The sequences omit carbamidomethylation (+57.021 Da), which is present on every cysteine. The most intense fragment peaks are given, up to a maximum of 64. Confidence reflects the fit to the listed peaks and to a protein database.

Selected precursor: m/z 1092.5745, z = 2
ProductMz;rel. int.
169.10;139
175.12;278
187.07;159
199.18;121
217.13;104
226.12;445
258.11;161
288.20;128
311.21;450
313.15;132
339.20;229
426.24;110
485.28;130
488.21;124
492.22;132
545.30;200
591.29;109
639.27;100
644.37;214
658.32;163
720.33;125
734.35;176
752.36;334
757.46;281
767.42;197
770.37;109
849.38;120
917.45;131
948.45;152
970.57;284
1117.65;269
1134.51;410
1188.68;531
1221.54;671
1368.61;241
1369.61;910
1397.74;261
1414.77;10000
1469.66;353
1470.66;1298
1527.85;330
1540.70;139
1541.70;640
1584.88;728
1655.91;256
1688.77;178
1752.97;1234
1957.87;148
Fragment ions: y1 (175.12), y2 (288.20), y4 (545.30), y5 (644.37), y6 (757.46), y8 (970.57), y10 (1188.68), y12 (1414.77), y13 (1527.85), y14 (1584.88), y15 (1655.91), y16 (1752.97), b2 (187.07), b3 (258.11), b9 (770.37), y12-NH3 (1397.74), b8-H2O (639.27), b9-H2O (752.36), int. PA (169.10), int. PAG (226.12), int. SPAG (313.15), int. PAGI (339.20), int. PEAFNV (658.32)
Peptide: GEASSPAGIPEAFNVLVQELR (prob. 99%)
Modifications: none
Monoisotopic mass: 2183.1222 Da
Intensity explained: 69%
Backbone bonds with an ion: 14 of 20
Observed mass: 2183.134 Da
Residues whose order the peaks leave open: G1-E2, P10-E11, A12-F13, N14-V15, Q18-E19
Looks chimeric with: IIDGPFATFSGEVEEVMADR, 2+, precursor 1092.02. Ions: y4 (492.22), y5 (591.29), y6 (720.33), y7 (849.38), y8 (948.45), y10 (1134.51), y11 (1221.54), y12 (1368.61), y13 (1469.66), y14 (1540.70)

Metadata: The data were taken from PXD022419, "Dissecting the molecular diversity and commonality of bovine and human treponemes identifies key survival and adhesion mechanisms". Conditions of this sample: organism: Treponema phagedenis; material: cell pellet. Digest: trypsin. Instrument | Q Exactive.